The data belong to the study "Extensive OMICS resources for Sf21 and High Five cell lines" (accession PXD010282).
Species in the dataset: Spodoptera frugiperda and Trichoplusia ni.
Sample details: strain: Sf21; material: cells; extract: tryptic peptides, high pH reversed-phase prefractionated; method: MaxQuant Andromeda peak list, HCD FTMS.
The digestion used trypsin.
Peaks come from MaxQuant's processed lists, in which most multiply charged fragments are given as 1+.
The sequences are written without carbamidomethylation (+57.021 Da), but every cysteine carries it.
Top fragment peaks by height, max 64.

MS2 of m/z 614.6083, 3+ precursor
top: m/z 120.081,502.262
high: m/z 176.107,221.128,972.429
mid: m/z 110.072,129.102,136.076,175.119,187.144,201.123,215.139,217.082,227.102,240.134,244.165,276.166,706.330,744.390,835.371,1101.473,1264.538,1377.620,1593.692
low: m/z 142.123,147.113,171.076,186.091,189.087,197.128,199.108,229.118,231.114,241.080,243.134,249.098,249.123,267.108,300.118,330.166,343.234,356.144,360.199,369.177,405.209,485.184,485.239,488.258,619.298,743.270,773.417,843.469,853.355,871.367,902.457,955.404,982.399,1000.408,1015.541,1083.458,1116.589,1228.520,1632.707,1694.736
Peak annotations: y1 +R 175.119 | y3 +AN 360.199 | y4 +Q 488.258 | y5 +M 619.298 | y6 +S 706.330 | y7 +E 835.371 | y8 +H 972.429 | y9 +E 1101.473 | y10 +Y 1264.538 | y11 +L 1377.620 | y13 +SE 1593.692 | y14 +T 1694.736 | b2 +FT 249.123 | y8-NH3 955.404 | y9-H2O 1083.458 | b2-H2O 231.114 | a2 221.128 | int. TS-H2O 171.076 | int. TS 189.087 | int. EL-CO 215.139 | int. SE 217.082 | int. EL 243.134 | int. EH-H2O 249.098 | int. EH 267.108 | int. SEL 330.166 | int. HESM 485.184 | H immonium 110.072 | F immonium 120.081 | Y immonium 136.076
Possible sequences:
#1 FTSELYEHESMQANR - very strong
PTMs: none
Precursor mass error: -1.1 ppm
Matched intensity: 53%
Cleavages seen: 12 of 14
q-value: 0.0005
Order taken from the database: S3-E4, A13-N14